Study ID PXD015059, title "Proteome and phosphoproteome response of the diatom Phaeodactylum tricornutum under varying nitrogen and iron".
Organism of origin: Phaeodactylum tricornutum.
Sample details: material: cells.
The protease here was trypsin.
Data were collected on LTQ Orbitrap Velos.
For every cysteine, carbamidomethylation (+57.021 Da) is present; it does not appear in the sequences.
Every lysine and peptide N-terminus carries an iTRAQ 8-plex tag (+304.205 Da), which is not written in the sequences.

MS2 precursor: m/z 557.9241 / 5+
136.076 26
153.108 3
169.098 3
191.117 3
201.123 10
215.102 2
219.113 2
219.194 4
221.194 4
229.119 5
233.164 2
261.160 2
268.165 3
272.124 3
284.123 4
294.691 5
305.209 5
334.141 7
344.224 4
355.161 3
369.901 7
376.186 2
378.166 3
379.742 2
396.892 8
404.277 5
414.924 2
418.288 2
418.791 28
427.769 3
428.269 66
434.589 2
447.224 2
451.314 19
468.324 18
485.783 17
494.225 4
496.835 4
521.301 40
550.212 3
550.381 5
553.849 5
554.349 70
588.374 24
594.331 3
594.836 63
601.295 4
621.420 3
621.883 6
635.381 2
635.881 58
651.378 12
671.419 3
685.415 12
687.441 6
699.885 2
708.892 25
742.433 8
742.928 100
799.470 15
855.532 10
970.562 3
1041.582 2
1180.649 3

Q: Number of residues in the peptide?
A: It contains 17 residues.

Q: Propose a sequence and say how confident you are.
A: VKVGDYVDIFADPAVHK [0.99]

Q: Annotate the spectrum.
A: 451.314 y1 +K, 588.374 y2 +H, 294.691 y2++, 687.441 y3 +V, 344.224 y3++, 379.742 y4++ +A, 855.532 y5 +P, 428.269 y5++, 970.562 y6 +D, 485.783 y6++, 521.301 y7++ +A, 594.836 y8++ +F, 396.892 y8+++, 651.378 y9++ +I, 434.589 y9+++, 708.892 y10++ +D, 404.277 b1 +V, 418.791 b2++ +K, 468.324 b3++ +V, 496.835 b4++ +G, 554.349 b5++ +D, 635.881 b6++ +Y, 685.415 b7++ +V, 742.928 b8++ +D, 799.470 b9++ +I, 699.885 y10-H2O++, 169.098 int PA, 191.117 int FA-CO, 201.123 int DI-CO, 215.102 int VD, 219.113 int FA, 229.119 int DI, 233.164 int IF-CO, 261.160 int IF, 268.165 int PAV, 272.124 int VGD, 284.123 int ADP, 355.161 int ADPA, 376.186 int DIF, 378.166 int DYV, 447.224 int DIFA, 136.076 Imm-Y, 305.209 tag ion

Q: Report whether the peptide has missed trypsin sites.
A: The sequence shows 1: after K2.

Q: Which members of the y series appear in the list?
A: y1, y2, y3, y4, y5, y6, y7, y8, y9 and y10.

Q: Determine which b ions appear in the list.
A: b1, b2, b3, b4, b5, b6, b7, b8 and b9.